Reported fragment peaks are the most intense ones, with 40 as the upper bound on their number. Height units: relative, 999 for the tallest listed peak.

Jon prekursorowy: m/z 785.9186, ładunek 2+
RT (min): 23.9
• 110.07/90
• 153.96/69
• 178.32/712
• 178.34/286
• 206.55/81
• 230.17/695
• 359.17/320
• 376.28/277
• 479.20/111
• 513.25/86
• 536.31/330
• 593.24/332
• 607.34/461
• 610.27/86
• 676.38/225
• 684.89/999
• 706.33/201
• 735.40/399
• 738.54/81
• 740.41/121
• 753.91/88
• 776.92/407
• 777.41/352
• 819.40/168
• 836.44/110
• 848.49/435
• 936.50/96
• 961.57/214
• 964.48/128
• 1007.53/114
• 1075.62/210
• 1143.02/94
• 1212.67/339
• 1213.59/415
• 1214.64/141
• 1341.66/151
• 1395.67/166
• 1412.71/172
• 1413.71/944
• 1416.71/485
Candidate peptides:
- SDRHNLLQAC[+57.0215]K[+229.1629] - 0.99
Modifications: carbamidomethylation on C10 and a TMT 6/10/11-plex tag on K11
Calculated monoisotopic mass: 1569.8248 Da
Mass error: -1.4 ppm
Matched intensity: 59%
Source protein: Structural maintenance of chromosomes protein 1A (SMC1A, Q14683)
Neutral mass: 1569.823 Da
Order not shown by the fragments: S1-D2
What each peak is:
m/z 376.28: y1+
m/z 536.31: y2+
m/z 607.34: y3+
m/z 735.40: y4+
m/z 848.49: y5+
m/z 961.57: y6+
m/z 1075.62: y7+
m/z 1212.67: y8+
m/z 684.89: y9++
m/z 359.17: b3+
m/z 610.27: b5+
m/z 836.44: b7+
m/z 676.38: y9-NH3++
m/z 479.20: b4-NH3+
m/z 593.24: b5-NH3+
m/z 706.33: b6-NH3+
m/z 776.92: p-H2O++
m/z 777.41: p-NH3++
m/z 110.07: imm. H
m/z 230.17: cleaved tag

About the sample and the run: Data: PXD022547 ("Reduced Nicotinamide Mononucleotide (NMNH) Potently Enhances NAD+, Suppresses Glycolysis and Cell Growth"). Sample source (organism): Homo sapiens. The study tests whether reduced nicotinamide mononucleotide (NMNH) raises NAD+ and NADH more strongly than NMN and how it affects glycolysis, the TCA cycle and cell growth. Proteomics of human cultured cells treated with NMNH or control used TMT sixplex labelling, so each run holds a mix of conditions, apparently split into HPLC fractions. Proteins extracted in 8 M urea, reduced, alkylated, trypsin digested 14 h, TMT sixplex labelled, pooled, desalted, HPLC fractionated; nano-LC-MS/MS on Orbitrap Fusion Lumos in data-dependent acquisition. Protein digestion was performed with trypsin. Instrument: Orbitrap Fusion Lumos; fragmentation: HCD.